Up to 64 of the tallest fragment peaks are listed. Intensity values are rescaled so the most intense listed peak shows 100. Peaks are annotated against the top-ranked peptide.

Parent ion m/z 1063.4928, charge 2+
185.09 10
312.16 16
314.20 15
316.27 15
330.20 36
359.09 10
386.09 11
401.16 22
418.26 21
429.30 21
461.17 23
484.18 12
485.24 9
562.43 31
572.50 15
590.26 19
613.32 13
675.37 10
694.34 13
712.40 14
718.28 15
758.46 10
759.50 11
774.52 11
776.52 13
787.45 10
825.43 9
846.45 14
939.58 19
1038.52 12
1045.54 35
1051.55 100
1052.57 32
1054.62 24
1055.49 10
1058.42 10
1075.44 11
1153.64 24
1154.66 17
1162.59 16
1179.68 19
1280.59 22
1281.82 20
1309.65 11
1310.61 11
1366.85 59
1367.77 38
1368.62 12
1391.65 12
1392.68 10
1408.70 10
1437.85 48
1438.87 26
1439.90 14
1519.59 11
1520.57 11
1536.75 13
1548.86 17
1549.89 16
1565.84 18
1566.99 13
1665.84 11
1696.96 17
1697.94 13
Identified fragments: 185.09 is b2; 314.20 is b3-H2O; 401.16 is y4-NH3; 418.26 is y4; 461.17 is b4; 590.26 is b5; 694.34 is y6; 718.28 is b6; 825.43 is y7; 846.45 is b7; 1051.55 is y9; 1052.57 is y9 13C; 1054.62 is parent-H2O++; 1058.42 is b9-NH3; 1075.44 is b9; 1162.59 is y10-NH3; 1179.68 is y10; 1280.59 is y11; 1391.65 is y12-NH3; 1392.68 is y12-NH3 13C; 1408.70 is y12; 1536.75 is y13; 1665.84 is y14
Proposed peptides:
1) PSFEEQQTQPEMFETGIK: high, 99%
Mods: none | Monoisotopic mass: 2124.9674 Da | Mass error: +1.7 ppm | Explained intensity: 38% | Cleavages seen: 10 of 17 | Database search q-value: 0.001 | Cleavage: one end was not made by the enzyme

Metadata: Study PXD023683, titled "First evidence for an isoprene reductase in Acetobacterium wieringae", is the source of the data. Sample details: organism: enrichment culture (Acetobacterium wieringae and Comamonas sp.); material: cells; medium: H2/bicarbonate minimal medium; treatment: no isoprene; time: 10 days. The peptides result from digestion with trypsin. The spectra come from Orbitrap Fusion Lumos, and fragmentation was by HCD. MS2 resolution: low (0.5 m/z tolerance).